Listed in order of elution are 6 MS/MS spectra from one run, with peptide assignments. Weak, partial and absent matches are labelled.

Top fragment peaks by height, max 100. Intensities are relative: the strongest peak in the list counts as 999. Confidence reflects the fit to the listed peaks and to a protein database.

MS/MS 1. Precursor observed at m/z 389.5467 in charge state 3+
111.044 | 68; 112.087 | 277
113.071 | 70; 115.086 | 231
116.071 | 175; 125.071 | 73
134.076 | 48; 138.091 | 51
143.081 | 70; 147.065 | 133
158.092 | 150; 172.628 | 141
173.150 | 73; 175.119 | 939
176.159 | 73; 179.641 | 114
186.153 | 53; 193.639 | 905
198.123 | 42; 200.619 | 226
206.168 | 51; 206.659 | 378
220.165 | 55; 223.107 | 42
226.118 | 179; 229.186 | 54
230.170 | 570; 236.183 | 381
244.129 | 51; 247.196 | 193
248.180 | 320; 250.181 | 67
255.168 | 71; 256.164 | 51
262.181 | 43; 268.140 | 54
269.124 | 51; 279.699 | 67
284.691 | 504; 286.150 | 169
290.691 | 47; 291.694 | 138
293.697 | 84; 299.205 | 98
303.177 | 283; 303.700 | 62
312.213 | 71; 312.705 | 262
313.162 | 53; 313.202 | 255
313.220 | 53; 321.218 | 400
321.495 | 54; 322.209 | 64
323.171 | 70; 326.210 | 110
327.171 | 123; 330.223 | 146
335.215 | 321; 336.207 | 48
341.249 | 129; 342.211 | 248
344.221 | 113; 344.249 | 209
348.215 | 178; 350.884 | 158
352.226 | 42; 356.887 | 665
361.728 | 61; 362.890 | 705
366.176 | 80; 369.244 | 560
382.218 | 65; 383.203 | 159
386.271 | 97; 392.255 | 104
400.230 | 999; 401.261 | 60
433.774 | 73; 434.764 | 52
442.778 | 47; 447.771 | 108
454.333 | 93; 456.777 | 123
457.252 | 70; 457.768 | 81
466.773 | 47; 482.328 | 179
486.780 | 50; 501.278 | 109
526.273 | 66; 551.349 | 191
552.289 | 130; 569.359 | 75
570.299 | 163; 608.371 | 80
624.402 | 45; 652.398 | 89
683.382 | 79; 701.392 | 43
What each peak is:
112.09	imm(R-17)
158.09	y1-17
175.12	y1
193.64	b1^2
200.62	y3^2
230.17	whole tag
250.18	b2^2
284.69	b3-98^2
286.15	y2-17
303.18	y2
335.22	b4-98^2
356.89	precursor-98^3
382.22	y3-18
383.20	y3-17
386.27	b1
400.23	y3
447.77	b6-98^2
482.33	b2-17
501.28	y4
570.30	y5-98
683.38	y6-98
Potential peptides:
#1 [+229.1629]-RLS[+79.9663]TPQR [0.85]
#2 [+229.1629]-RLST[+79.9663]PQR [0.10]
Precursor mass error: +0.9 ppm

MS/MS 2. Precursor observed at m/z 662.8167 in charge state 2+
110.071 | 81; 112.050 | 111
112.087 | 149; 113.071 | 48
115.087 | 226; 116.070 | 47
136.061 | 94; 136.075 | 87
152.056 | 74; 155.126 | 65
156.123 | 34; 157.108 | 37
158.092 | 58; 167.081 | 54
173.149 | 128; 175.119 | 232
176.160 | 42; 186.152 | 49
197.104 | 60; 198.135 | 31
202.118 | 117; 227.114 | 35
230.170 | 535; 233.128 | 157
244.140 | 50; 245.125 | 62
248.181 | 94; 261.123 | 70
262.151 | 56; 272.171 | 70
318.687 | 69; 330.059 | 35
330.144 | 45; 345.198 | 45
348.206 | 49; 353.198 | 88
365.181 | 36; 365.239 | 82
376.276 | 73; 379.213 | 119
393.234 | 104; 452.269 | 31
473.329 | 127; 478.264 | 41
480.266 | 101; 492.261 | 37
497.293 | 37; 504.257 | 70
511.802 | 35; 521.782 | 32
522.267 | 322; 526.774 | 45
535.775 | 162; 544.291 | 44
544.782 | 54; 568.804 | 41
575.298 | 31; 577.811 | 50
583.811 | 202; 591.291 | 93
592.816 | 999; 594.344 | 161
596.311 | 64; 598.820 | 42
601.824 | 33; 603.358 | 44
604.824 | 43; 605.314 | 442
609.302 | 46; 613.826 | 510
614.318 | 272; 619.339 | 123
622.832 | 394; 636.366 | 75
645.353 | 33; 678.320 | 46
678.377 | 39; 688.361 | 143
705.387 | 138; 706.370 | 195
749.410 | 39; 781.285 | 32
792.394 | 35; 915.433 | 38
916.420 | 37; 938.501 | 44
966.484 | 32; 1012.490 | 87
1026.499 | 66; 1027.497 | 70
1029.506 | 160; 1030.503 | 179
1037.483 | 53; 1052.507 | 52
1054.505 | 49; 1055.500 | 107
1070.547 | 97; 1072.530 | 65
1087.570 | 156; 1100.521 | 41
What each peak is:
112.09	imm(R-17)
136.08	imm(Y)
157.11	y1-18
158.09	y1-17
175.12	y1
230.17	whole tag
244.14	y2-18
245.13	y2-17
262.15	y2
353.20	b4-98^2
365.24	a1
393.23	b1
452.27	a2
480.27	b2
504.26	y4-18
522.27	y4
526.77	b7-98^2
591.29	y5-98
613.83	precursor-98^2
619.34	b3-17
636.37	b3
705.39	b4-98
Potential peptides:
#1 [+229.1629]-YSRS[+79.9663]PYSR [0.98]
Precursor mass error: +1.0 ppm

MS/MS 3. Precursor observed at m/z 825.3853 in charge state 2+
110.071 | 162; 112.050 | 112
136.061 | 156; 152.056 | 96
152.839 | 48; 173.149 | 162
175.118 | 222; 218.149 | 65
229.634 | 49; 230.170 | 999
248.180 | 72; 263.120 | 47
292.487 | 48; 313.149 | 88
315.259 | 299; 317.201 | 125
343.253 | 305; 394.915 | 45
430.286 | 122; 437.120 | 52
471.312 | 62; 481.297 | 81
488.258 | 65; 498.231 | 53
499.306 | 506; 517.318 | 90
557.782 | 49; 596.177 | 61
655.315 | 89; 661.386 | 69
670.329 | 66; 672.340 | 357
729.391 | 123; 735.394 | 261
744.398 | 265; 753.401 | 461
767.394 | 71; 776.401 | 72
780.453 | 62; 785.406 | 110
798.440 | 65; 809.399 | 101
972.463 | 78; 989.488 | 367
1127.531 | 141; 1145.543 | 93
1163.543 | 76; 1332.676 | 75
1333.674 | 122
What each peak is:
110.07	imm(H)
175.12	y1
230.17	whole tag
313.15	internal-PSAG
315.26	a1
343.25	b1
430.29	b2
488.26	y5
498.23	internal-PSAGGQ
499.31	b3-98
655.32	y7-17
672.34	y7
776.40	precursor-98^2
809.40	y8
989.49	y10-64
Potential peptides:
#1 [+229.1629]-ISS[+79.9663]PM[+15.9949]HPSAGGQR [0.99]
Precursor mass error: -2.1 ppm

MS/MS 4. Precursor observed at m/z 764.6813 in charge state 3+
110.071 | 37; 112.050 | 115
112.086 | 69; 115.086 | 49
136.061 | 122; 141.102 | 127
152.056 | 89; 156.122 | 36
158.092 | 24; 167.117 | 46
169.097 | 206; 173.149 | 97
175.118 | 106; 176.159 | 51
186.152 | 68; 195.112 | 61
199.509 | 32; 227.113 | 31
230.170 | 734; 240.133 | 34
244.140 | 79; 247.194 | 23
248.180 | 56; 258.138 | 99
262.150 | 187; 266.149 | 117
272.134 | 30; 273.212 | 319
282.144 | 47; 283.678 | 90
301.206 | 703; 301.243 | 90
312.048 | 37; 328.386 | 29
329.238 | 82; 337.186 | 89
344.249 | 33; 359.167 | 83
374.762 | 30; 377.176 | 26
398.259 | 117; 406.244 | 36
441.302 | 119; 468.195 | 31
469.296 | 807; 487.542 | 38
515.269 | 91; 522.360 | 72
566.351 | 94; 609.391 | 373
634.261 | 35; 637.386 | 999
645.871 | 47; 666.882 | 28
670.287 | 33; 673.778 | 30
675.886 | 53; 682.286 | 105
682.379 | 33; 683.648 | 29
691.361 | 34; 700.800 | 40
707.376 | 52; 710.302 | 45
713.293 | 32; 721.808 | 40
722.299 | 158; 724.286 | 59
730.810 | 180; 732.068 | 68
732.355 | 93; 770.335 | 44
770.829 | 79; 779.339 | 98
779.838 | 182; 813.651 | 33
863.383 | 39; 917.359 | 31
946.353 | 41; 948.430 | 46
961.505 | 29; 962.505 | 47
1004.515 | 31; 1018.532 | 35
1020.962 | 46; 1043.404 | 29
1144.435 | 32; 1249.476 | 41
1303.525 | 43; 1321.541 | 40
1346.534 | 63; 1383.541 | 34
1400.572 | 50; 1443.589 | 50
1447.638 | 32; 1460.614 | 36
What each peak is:
112.09	imm(R-17)
141.10	internal-PA-28
158.09	y1-17
167.12	internal-PP-28
169.10	internal-PA
175.12	y1
195.11	internal-PP
230.17	whole tag
240.13	internal-APA
244.14	y2-98
258.14	y4-98^2
266.15	internal-PAP
272.13	internal-DR
273.21	a1
282.14	internal-PPS
301.21	b1
337.19	internal-PAPA
359.17	y3-98
398.26	b2
441.30	a3
469.30	b3
515.27	y4-98
566.35	b4
609.39	a5
637.39	b5
682.29	y13-98^2
730.81	y14-98^2
779.34	y15-98^2
779.84	y15-98^2+i
863.38	y17-98^2
1460.61	y14-98
Potential peptides:
#1 [+229.1629]-APAPAPPPSGSTSC[+57.0215]GDRDS[+79.9663]R [0.70]
#2 [+229.1629]-APAPAPPPSGSTS[+79.9663]C[+57.0215]GDRDSR [0.10]
#3 [+229.1629]-APAPAPPPSGST[+79.9663]SC[+57.0215]GDRDSR [0.05]
#4 [+229.1629]-APAPAPPPSGS[+79.9663]TSC[+57.0215]GDRDSR [0.05]

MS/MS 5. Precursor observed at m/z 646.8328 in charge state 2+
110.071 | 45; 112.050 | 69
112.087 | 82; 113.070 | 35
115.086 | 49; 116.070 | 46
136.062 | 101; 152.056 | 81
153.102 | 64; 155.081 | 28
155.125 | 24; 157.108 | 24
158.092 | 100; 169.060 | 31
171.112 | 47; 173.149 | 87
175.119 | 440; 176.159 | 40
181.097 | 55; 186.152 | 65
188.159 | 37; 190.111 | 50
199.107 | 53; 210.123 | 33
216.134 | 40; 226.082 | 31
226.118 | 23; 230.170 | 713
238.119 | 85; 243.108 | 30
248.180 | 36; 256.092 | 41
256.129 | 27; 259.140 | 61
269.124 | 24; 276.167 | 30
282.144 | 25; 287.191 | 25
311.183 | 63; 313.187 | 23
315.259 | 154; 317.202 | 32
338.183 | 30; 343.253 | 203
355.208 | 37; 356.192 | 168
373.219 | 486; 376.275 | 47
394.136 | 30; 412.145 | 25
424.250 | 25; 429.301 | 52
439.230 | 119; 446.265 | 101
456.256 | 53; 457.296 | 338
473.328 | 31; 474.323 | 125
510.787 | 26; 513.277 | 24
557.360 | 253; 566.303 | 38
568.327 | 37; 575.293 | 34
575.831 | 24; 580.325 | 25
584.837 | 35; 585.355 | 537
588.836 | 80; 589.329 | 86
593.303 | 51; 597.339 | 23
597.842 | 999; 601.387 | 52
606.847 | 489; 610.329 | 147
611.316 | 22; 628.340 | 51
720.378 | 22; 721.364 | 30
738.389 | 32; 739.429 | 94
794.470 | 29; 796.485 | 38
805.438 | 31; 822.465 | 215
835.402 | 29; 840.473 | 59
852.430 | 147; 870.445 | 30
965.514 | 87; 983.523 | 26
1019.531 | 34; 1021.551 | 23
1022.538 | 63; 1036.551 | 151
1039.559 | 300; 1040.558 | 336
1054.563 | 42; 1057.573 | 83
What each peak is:
112.09	imm(R-17)
155.08	internal-PG
157.11	y1-18
158.09	y1-17
171.11	internal-PT-28
175.12	y1
181.10	internal-PT-18
199.11	internal-PT
226.12	internal-QP
230.17	whole tag
243.11	internal-NQ
259.14	y2-17
276.17	y2
315.26	a1
343.25	b1
355.21	y3-18
356.19	y3-17
373.22	y3
429.30	a2
456.26	y4-98
457.30	b2
513.28	y5-98
557.36	a3
568.33	b3-17
585.36	b3
597.84	precursor-98^2
610.33	y6-98
738.39	y7-98
739.43	b5
822.47	b6-98
852.43	y8-98
Potential peptides:
#1 [+229.1629]-LNQPGT[+79.9663]PTR [0.99]
Precursor mass error: +1.7 ppm

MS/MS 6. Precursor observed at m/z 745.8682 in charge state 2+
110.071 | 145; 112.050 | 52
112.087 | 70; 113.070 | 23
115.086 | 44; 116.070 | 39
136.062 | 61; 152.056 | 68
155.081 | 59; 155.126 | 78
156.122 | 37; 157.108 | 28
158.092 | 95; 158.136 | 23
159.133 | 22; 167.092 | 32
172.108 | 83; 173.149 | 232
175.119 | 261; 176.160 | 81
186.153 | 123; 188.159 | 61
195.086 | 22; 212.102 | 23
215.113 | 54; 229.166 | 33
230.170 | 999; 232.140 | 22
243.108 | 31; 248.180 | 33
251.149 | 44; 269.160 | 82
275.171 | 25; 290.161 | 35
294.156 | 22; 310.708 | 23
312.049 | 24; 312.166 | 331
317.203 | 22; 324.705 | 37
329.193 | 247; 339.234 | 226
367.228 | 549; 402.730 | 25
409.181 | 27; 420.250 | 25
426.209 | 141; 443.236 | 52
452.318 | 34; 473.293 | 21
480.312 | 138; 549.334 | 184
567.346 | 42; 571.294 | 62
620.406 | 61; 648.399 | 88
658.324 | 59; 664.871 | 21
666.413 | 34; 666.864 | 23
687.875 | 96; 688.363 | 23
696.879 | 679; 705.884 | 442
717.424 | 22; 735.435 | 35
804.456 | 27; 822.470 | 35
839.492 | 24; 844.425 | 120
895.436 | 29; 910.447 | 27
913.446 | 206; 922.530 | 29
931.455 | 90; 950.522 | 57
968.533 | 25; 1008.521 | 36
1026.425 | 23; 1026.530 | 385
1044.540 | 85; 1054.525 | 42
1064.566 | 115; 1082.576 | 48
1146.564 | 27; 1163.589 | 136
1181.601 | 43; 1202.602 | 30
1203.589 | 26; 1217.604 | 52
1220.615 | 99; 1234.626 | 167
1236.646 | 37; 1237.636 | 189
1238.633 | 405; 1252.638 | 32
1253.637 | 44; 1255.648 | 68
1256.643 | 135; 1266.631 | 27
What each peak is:
110.07	imm(H)
112.09	imm(R-17)
155.08	internal-PG
157.11	y1-18
158.09	y1-17
175.12	y1
212.10	internal-NP
215.11	y2-17
230.17	whole tag
232.14	y2
243.11	internal-QN
312.17	y3-17
329.19	y3
339.23	a1
367.23	b1
426.21	y4-17
443.24	y4
452.32	a2
480.31	b2
549.33	b3-98
571.29	y5
648.40	b4-98
658.32	y6
696.88	precursor-98^2
735.44	b5-98
822.47	b6-98
844.43	y8
913.45	y9-98
950.52	b7-98
1026.53	y10-98
1064.57	b8-98
Potential peptides:
#1 [+229.1629]-HLS[+79.9663]VSSQNPGR [0.85]
#2 [+229.1629]-HLSVS[+79.9663]SQNPGR [0.10]
Precursor mass error: -1.5 ppm

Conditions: organism=Homo sapiens. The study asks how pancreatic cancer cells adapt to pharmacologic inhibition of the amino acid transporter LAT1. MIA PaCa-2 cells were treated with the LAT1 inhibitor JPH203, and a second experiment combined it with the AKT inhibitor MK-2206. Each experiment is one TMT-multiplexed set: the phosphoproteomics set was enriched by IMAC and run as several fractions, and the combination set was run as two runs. Enzymatic digestion was performed using trypsin. The experiment used Q Exactive as its mass spectrometer.